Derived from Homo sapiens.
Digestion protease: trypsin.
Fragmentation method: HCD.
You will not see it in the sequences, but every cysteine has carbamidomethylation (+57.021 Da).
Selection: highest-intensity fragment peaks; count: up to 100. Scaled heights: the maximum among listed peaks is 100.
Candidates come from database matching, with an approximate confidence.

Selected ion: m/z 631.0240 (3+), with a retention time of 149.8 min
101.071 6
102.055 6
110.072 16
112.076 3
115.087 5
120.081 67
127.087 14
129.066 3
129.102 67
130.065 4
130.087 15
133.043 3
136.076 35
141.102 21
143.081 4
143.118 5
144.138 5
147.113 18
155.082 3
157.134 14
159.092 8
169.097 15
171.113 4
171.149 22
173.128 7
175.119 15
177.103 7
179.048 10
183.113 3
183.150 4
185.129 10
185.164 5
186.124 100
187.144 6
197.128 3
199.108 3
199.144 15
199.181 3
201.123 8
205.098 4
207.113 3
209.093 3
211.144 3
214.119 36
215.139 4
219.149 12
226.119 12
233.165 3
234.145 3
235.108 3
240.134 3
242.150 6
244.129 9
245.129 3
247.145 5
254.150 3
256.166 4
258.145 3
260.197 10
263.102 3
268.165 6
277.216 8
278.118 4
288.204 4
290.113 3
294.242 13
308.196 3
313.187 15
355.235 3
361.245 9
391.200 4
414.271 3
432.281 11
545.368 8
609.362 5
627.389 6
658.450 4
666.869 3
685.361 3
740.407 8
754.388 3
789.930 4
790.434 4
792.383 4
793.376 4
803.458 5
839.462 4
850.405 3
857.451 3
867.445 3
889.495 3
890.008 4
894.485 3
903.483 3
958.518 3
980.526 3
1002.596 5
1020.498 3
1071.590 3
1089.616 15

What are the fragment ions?
* 101.071 = imm(Q)
* 102.055 = imm(E)
* 120.081 = imm(F)
* 129.102 = y1-H2O
* 130.087 = y1-NH3
* 147.113 = y1
* 186.124 = a2
* 214.119 = b2
* 260.197 = y2
* 313.187 = b3
* 355.235 = int QIL
* 361.245 = y3
* 391.200 = int FDK
* 414.271 = y4-H2O
* 432.281 = y4
* 545.368 = y5
* 609.362 = y11²⁺
* 658.450 = y6
* 666.869 = y12²⁺
* 740.407 = y13²⁺
* 1089.616 = y10

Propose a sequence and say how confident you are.
NVVVFDKSSEQILATLK - firm, 99%